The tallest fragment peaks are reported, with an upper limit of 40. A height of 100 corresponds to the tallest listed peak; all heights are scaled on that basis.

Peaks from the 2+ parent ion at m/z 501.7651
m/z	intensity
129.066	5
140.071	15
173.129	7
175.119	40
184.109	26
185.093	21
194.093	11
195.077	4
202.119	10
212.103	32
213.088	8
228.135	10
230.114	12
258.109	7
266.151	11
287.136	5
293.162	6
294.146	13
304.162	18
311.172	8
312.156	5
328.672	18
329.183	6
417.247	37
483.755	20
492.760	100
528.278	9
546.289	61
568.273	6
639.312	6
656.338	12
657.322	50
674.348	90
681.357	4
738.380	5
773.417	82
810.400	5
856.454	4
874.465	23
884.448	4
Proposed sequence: QTVQELER - firm, 99%
Chemical formula: C41H71N13O16
Monoisotopic mass: 1001.5142 Da
Mass error: +1.5 ppm
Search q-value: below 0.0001
From protein: Myosin-9a isoform X1 (myh9a, A0A8M2BD16)
Peak labels: y1 at 175.119, a2 at 202.119, b2-H2O at 212.103, b2-NH3 at 213.088, int(VQ) at 228.135, b2 at 230.114, int(QE) at 258.109, y2-NH3 at 287.136, y2 at 304.162, b3-H2O at 311.172, b3-NH3 at 312.156, y5-H2O++ at 328.672, b3 at 329.183, y3 at 417.247, parent-H2O++ at 492.760, y4-H2O at 528.278, y4 at 546.289, b5-H2O at 568.273, y5-H2O at 656.338, y5-NH3 at 657.322, y5 at 674.348, b6-H2O at 681.357, y6 at 773.417, b7-H2O at 810.400, y7-H2O at 856.454, y7 at 874.465

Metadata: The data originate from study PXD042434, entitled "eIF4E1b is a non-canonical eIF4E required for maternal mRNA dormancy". Organism(s): Danio rerio. The enzyme used for digestion was trypsin. Fragmentation by HCD.